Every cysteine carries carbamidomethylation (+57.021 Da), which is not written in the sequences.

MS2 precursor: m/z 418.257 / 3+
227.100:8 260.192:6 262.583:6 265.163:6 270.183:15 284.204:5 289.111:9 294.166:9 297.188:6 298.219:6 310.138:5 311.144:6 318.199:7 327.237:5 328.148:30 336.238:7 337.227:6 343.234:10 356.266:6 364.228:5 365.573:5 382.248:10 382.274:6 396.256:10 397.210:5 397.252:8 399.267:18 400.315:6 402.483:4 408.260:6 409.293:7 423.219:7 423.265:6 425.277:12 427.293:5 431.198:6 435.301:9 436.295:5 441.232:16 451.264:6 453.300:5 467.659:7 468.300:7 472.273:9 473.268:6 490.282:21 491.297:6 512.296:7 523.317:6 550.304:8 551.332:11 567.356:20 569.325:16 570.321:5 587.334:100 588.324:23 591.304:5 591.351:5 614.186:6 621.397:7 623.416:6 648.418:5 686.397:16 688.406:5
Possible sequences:
* (+43.01)-KKVPAVPETLK (0.50)
* K(+43.01)KVPAVPETLK (0.25)
* KK(+43.01)VPAVPETLK (0.10)
Precursor neutral mass: 1251.749 Da
Annotation for the leading candidate:
- y2, 260.192
- y5++, 294.166
- internal-PET-H2O, 310.138
- internal-PET, 328.148
- y3-H2O, 343.234
- internal-KVPA, 396.256
- b3, 399.267
- internal-PETL, 441.232
- y4-H2O, 472.273
- y4, 490.282
- b5, 567.356
- y5-H2O, 569.325
- y5, 587.334
- b6-H2O, 648.418
- y6, 686.397

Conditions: The sample originates from Rattus norvegicus. Sample conditions: material: primary oligodendrocyte culture cells; treatment: anti-PAK1 immunoprecipitation; time: 4 days in vitro; extract: PAK1 immunoprecipitate, in-gel trypsin digest. Protease: trypsin. The instrument used was timsTOF Pro.